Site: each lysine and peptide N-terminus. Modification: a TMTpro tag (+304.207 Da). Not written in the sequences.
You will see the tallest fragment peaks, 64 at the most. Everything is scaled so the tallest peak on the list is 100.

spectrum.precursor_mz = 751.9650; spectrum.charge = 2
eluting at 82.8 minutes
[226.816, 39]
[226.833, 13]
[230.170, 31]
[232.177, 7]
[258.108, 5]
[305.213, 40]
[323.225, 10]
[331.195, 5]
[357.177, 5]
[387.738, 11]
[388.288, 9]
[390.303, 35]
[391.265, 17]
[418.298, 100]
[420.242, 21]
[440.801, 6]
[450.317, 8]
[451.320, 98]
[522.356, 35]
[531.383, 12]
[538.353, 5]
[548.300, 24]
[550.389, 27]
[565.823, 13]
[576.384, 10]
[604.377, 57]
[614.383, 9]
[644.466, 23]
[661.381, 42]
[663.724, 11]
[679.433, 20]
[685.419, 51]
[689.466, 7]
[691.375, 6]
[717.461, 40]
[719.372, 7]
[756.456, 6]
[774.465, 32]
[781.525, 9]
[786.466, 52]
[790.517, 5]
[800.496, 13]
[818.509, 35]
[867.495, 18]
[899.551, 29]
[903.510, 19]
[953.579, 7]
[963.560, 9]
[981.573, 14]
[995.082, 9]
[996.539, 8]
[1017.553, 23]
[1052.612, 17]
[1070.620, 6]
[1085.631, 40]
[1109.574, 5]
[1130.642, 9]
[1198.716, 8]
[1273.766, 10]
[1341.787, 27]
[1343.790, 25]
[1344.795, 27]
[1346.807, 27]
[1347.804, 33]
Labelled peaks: [(451.320, "y1"), (522.356, "y2"), (685.419, "y3"), (786.466, "y4"), (899.551, "y5"), (1085.631, "y6"), (418.298, "b1"), (604.377, "b2"), (717.461, "b3"), (818.509, "b4"), (981.573, "b5"), (1052.612, "b6"), (800.496, "b4-H2O"), (963.560, "b5-H2O"), (390.303, "a1"), (576.384, "a2"), (689.466, "a3"), (790.517, "a4"), (953.579, "a5"), (305.213, "intact tag")]
Possible peptides:
1. LWLTYAK (99%)
Mods: only the fixed ones
Formula: C61[13C]14H117N11[15N]4O16
Theoretical neutral mass: 1501.9154 Da
Intensity explained: 50%
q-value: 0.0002
Protein match: DNA 3'-5' helicase (pcrA, Q6MI36)
Location: 617-623

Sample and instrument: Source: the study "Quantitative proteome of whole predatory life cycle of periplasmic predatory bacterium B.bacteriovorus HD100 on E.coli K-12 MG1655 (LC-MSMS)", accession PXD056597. The sample was obtained from Bdellovibrio bacteriovorus HD100. The sample was digested using trypsin. Instrument: Orbitrap Fusion Lumos.